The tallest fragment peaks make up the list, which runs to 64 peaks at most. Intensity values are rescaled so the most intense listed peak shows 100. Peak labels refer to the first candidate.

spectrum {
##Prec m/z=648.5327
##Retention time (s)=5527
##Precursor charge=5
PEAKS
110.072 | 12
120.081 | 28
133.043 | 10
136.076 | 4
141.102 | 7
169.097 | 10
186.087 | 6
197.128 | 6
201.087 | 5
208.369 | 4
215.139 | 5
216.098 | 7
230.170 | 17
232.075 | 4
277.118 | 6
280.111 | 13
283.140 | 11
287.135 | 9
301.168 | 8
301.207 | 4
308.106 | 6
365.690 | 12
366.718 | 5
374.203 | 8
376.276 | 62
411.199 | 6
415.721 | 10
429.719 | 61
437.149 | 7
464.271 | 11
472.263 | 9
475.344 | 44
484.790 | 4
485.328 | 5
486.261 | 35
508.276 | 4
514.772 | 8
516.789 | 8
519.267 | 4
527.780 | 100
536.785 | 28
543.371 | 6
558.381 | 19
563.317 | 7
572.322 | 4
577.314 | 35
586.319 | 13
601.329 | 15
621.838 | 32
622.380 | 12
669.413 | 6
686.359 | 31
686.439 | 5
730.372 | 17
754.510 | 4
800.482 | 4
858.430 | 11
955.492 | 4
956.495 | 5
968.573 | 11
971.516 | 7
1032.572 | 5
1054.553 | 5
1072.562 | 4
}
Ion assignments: {"527.780": "b7-H2O^2+", "376.276": "y1", "429.719": "b5^2+", "475.344": "y2", "486.261": "b6^2+", "577.314": "b8-H2O^2+", "621.838": "b9^2+", "686.359": "b10^2+", "120.081": "immonium F", "536.785": "b7^2+", "558.381": "y3-CH4SO", "230.170": "tag ion", "730.372": "b4", "601.329": "b3", "586.319": "b8^2+", "280.111": "internal C[+57.0215]F-CO", "365.690": "b4^2+", "110.072": "immonium H", "622.380": "y3", "968.573": "y7-CH4SO", "464.271": "b2", "283.140": "internal PAN", "858.430": "b5", "133.043": "immonium C(cam)", "169.097": "internal PA", "287.135": "internal TNA", "301.168": "b3^2+", "516.789": "y7^2+", "141.102": "internal PA-CO", "971.516": "b6", "216.098": "internal TN", "437.149": "internal C[+57.0215]FE", "308.106": "internal C[+57.0215]F", "277.118": "internal FE", "197.128": "internal LT-H2O", "186.087": "internal NA", "411.199": "internal PANQ", "201.087": "internal AE", "686.439": "y4-CH4SO", "215.139": "internal LT", "1032.572": "y7", "1054.553": "b7-H2O", "800.482": "y5-CH4SO", "484.790": "y7-CH4SO^2+", "301.207": "b1", "232.075": "internal AC[+57.0215]", "136.076": "immonium Y", "508.276": "y7-NH3^2+", "1072.562": "b7"}
Sequence: [+229.1629]-AYHEQLTVAEITNAC[+57.0215]FEPANQM[+15.9949]VK[+229.1629]
P(correct): 99%
Modified residues: a TMT 6/10/11-plex tag on the N-terminus, carbamidomethylation on C15, oxidation on M22 and a TMT 6/10/11-plex tag on K24 | Formula: C136[13C]8H226N34[15N]2O44S2 | Calculated mass: 3237.6204 Da | Precursor error: +2.1 ppm | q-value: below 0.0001 | Organism: Homo sapiens | Measured neutral mass: 3237.627 Da

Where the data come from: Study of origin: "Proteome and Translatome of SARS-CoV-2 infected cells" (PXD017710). Derived from Homo sapiens. Sample details: run type: fraction series; material: cells; fraction: 4. The proteins had been digested by trypsin. The spectra come from Q Exactive HF, and fragmentation was by HCD.